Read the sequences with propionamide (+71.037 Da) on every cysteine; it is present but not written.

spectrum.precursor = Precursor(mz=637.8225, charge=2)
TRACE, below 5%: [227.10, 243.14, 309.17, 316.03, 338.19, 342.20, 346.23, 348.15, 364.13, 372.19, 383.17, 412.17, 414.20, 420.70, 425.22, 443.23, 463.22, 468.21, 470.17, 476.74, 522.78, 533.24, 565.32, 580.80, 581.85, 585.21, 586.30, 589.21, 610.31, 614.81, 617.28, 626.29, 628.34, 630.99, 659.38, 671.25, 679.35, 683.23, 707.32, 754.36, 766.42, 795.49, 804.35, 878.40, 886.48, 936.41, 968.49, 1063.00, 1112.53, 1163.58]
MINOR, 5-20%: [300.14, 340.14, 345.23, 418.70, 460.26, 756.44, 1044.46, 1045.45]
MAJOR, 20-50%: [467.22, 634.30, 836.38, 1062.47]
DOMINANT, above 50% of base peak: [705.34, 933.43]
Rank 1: VIEPMACDGLR
Est. probability: 99%
Monoisotopic mass: 1273.6159 Da
Share of listed intensity explained: 73%
Backbone bonds with an ion: 7 of 10
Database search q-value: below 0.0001
Measured neutral mass: 1273.630 Da
Labelled peaks:
  227.10 internal-EP
  300.14 internal-PMA
  342.20 b3+
  345.23 y3+
  418.70 y7++
  443.23 y4-NH3+
  460.26 y4+
  467.22 y8++
  589.21 internal-PMACD
  617.28 y5-NH3+
  634.30 y5+
  705.34 y6+
  836.38 y7+
  933.43 y8+
  1044.46 y9-H2O+
  1045.45 y9-NH3+
  1062.47 y9+

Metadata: The sample was sourced from Homo sapiens. Recorded for this sample: material: cerebral cortex; clinical group: Alzheimer disease; extract: sarkosyl-insoluble fraction. Digestion protease: trypsin. Which instrument? timsTOF Pro.